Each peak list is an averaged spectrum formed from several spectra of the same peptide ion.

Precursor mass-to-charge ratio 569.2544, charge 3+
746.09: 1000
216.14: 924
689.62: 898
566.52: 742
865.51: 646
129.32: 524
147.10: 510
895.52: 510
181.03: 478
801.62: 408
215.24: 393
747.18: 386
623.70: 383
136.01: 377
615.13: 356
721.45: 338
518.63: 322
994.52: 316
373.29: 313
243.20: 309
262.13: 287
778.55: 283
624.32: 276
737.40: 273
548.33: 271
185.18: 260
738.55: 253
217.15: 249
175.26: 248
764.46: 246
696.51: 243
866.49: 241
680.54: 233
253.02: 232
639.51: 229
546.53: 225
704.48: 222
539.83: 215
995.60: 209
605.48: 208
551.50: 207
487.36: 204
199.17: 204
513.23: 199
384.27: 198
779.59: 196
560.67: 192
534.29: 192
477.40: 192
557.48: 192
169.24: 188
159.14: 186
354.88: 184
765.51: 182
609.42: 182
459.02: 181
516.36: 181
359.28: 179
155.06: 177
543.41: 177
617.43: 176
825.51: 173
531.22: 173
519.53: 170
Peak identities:
y1 147.10
b2-17 199.17
b2 216.14
y2 262.13
y4 477.40
y10^2 566.52
y11^2 623.70
y5 624.32
y12^2 689.62
y6 721.45
y13^2 746.09
y7 778.55
y8 865.51
y8 13C 866.49
y9 994.52
y9 13C 995.60
Potential peptides:
#1 SQIMDHESGPFNTDK: 99%
Molecular formula: C71H108N20O27S | Order not shown by the fragments: S1-Q2, N12-T13

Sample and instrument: In terms of species, the sample is from Zea mays. The peptide ions were fragmented by HCD. Fragment m/z values are accurate only to about 0.5.